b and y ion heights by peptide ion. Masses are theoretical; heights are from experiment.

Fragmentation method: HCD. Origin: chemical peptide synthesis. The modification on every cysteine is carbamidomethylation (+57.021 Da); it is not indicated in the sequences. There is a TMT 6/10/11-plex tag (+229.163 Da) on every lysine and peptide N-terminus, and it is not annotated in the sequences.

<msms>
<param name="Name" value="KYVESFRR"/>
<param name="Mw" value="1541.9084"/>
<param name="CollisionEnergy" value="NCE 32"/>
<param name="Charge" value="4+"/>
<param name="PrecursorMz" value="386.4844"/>
<mz_values>166.114 175.119 239.648 283.164 294.218 331.220 375.749 397.219 425.284 478.751 489.805 533.321 565.320 606.855 694.363</mz_values>
<intensity_values>0.040 0.650 0.050 0.850 0.440 0.050 1.000 0.060 0.670 0.260 0.760 0.240 0.060 0.140 0.160</intensity_values>
<ann>"y2^2" "y1" "y3^2" "y4^2" "b1^2" "y2" "b2^2" "y6^2" "b3^2" "y7^2" "b4^2" "b5^2" "y4" "b6^2" "y5"</ann>
</msms>

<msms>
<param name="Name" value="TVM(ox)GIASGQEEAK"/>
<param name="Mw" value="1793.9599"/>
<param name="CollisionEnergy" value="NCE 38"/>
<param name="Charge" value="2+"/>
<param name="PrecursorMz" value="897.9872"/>
<mz_values>331.218 376.276 430.286 447.313 576.355 577.322 634.343 705.398 747.427 818.464 833.457 890.478 905.496 962.518 977.510 1048.547 1090.576 1161.631 1218.653 1348.662</mz_values>
<intensity_values>1.000 0.810 0.762 0.714 0.381 0.143 0.167 0.238 0.143 0.119 0.071 0.571 0.048 0.024 0.405 0.500 0.024 0.071 0.238 0.024</intensity_values>
<ann>"b1" "y1" "b2" "y2" "y3" "b3" "b4" "y4" "b5" "b6" "y5" "y6" "b7" "b8" "y7" "y8" "b9" "y9" "y10" "b11"</ann>
</msms>

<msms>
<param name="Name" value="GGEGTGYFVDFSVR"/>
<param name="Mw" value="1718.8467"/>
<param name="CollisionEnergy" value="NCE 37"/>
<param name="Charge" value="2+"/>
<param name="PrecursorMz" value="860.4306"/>
<mz_values>175.119 274.187 287.192 361.219 473.256 508.288 530.277 623.315 624.306 631.325 688.346 722.383 851.410 869.452 998.478 1032.515 1089.536 1097.547 1190.584 1212.573 1247.605 1359.642 1376.648 1433.670 1446.674</mz_values>
<intensity_values>0.370 0.050 0.080 0.060 0.170 1.000 0.070 0.060 0.010 0.090 0.230 0.030 0.460 0.040 0.230 0.020 0.060 0.080 0.030 0.360 0.110 0.030 0.020 0.030 0.030</intensity_values>
<ann>"y1" "y2" "b1" "y3" "b3" "y4" "b4" "y5" "y11^2" "b5" "b6" "y6" "b7" "y7" "b8" "y8" "y9" "b9" "y10" "b10" "y11" "b11" "y12" "y13" "b12"</ann>
</msms>

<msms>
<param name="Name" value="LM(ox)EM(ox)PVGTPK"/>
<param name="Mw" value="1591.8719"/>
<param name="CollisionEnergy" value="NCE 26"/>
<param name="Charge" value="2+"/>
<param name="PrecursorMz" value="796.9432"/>
<mz_values>343.254 376.276 473.328 490.290 574.376 619.332 625.820 631.398 766.368 827.519 962.489 974.554 1019.510 1103.597 1120.558 1250.632</mz_values>
<intensity_values>0.250 0.080 1.000 0.120 0.100 0.270 0.040 0.330 0.360 0.640 0.150 0.140 0.040 0.070 0.360 0.080</intensity_values>
<ann>"b1" "y1" "y2" "b2" "y3" "b3" "y9^2" "y4" "b4" "y6" "b6" "y7" "b7" "y8" "b8" "y9"</ann>
</msms>

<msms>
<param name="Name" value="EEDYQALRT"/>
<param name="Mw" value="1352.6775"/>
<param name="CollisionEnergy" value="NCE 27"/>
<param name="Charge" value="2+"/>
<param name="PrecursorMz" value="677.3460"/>
<mz_values>120.066 276.167 359.213 389.251 488.255 588.346 603.282 617.817 751.410 766.346 866.437 894.404 965.441 995.479 1078.525</mz_values>
<intensity_values>0.020 0.020 0.120 0.030 0.090 0.030 1.000 0.530 0.880 0.130 0.110 0.180 0.300 0.120 0.090</intensity_values>
<ann>"y1" "y2" "b1" "y3" "b2" "y5" "b3" "b8^2" "y6" "b4" "y7" "b5" "b6" "y8" "b7"</ann>
</msms>